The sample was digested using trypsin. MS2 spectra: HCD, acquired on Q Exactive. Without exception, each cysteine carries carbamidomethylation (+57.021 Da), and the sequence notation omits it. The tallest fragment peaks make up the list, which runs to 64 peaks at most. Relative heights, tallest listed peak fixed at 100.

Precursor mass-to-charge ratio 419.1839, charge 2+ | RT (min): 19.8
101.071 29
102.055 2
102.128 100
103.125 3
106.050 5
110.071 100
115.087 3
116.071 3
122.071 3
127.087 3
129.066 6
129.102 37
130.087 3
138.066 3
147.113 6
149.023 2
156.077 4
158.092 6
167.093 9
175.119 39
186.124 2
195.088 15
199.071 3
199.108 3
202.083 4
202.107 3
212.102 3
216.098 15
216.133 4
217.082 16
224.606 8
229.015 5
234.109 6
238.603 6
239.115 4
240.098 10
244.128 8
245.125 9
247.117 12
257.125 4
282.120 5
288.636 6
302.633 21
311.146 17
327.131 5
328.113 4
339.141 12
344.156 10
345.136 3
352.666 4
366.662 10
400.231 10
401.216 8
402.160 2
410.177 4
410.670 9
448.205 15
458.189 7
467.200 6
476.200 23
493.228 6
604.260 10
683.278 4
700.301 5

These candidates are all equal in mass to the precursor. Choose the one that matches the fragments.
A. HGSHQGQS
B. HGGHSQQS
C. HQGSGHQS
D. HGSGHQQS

HGSGHQQS, listed as D. b and y ion matches: 8 for A, 9 for B, 8 for C and 11 for D.

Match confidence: very strong, 99%
Peak labels:
ion	m/z
y1	106.050
y2	234.109
y7	700.301
b2	195.088
b3	282.120
b4	339.141
b5	476.200
b5^2	238.603
b6	604.260
b6^2	302.633
b7^2	366.662
y2-H2O	216.098
y2-NH3	217.082
y3-H2O	344.156
y3-NH3	345.136
y7-NH3	683.278
b5-H2O	458.189
a2	167.093
a4	311.146
a5	448.205
precursor-H2O^2	410.177
precursor-NH3^2	410.670
internal GSG	202.083
internal QQ	257.125
immonium Q	101.071
immonium H	110.071